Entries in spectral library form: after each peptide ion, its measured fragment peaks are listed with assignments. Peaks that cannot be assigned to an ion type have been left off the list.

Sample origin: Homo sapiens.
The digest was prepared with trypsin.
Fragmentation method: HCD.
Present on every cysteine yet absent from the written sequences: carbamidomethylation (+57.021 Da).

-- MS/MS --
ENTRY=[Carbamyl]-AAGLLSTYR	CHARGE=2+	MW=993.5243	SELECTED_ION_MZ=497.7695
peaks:
> 74.061;56 imm(T)
> 86.097;999 imm(L/I)
> 87.056;195 a1
> 112.088;64 imm(R-NH3)
> 115.051;552 b1
> 136.076;352 imm(Y)
> 143.118;118 internal GL-CO
> 158.093;54 a2
> 171.113;88 internal GL
> 173.128;115 internal LS-CO
> 175.119;305 y1
> 186.087;424 b2
> 201.124;56 internal LS
> 242.150;101 internal AGL
> 243.109;825 b3
> 321.155;73 y2-NH3
> 328.200;47 a4
> 356.194;93 b4
> 439.231;26 y3
> 509.236;28 y4-NH3
> 526.262;430 y4
> 621.333;27 y5-H2O
> 639.346;448 y5
> 752.429;76 y6
> 809.454;203 y7
> 880.483;92 y8
Est. probability: 99%

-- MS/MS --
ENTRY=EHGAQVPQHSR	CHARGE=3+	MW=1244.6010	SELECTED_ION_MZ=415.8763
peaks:
> 101.072;223 imm(Q)
> 102.056;53 a1
> 110.072;344 imm(H)
> 112.088;40 imm(R-NH3)
> 129.067;105 internal GA
> 158.093;42 y1-NH3
> 175.120;251 y1
> 200.108;80 y3++
> 226.120;106 internal PQ
> 239.115;80 a2
> 249.099;306 b2-H2O
> 257.126;229 internal GAQ
> 262.152;150 y2
> 267.110;198 b2
> 306.121;87 b3-H2O
> 312.666;428 y5++
> 324.131;46 b3
> 372.862;100 y10+++
> 377.158;152 b4-H2O
> 382.182;46 y3-NH3
> 394.185;210 internal HGAQ
> 395.168;81 b4
> 399.212;310 y3
> 409.873;112 prec-H2O+++
> 490.260;48 y9++
> 505.217;335 b5-H2O
> 510.244;87 y4-NH3
> 523.229;228 b5
> 527.271;205 y4
> 604.286;59 b6-H2O
> 607.299;69 y5-NH3
> 622.297;88 b6
> 624.324;999 y5
> 723.396;55 y6
Est. probability: 99%

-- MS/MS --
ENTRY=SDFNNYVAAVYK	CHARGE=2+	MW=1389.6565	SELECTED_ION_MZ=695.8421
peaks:
> 120.082;999 imm(F)
> 129.104;193 y1-H2O
> 130.088;125 y1-NH3
> 136.077;182 imm(Y)
> 143.120;20 internal VA-CO
> 147.114;195 y1
> 171.115;26 internal VA
> 175.074;84 a2
> 203.068;119 b2
> 229.095;31 internal NN
> 235.146;40 internal YV-CO
> 242.152;123 internal VAA
> 262.121;156 internal FN
> 263.142;16 internal YV
> 292.168;73 y2-H2O
> 310.179;440 y2
> 332.127;35 b3-H2O
> 334.179;27 internal YVA
> 341.222;27 internal VAAV
> 350.138;36 b3
> 376.166;17 internal FNN
> 392.158;15 internal NNY
> 405.217;80 internal YVAA
> 409.248;137 y3
> 480.287;171 y4
> 551.324;341 y5
> 561.199;81 b5-NH3
> 650.393;386 y6
> 724.266;43 b6-NH3
> 813.456;154 y7
> 910.479;16 y8-NH3
> 927.500;141 y8
> 1024.512;36 y9-NH3
> 1041.544;71 y9
Est. probability: 99%

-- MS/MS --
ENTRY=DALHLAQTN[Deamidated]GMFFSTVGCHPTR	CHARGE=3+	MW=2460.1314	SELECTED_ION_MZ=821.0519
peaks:
> 101.071;146 imm(Q)
> 104.053;143 imm(M)
> 110.072;312 imm(H)
> 120.081;999 imm(F)
> 175.119;175 y1
> 185.129;115 internal AL
> 251.151;78 internal LH
> 364.169;56 y6++
> 373.220;313 y3
> 409.221;94 a4
> 437.214;333 b4
> 464.229;79 y8++
> 507.744;62 y9++
> 510.280;108 y4
> 511.754;72 b10++
> 550.299;226 b5
> 581.278;74 y10++
> 621.336;140 b6
> 650.801;74 b12++
> 654.813;71 y11++
> 670.309;124 y5
> 727.331;616 y6
> 749.403;122 b7
> 826.401;311 y7
> 850.449;98 b8
> 927.447;251 y8
> 956.422;105 y17++
> 1014.479;457 y9
> 1022.494;190 b10
> 1153.529;238 b11
> 1161.553;211 y10
> 1300.613;133 b12
> 1308.607;78 y11
Est. probability: 98%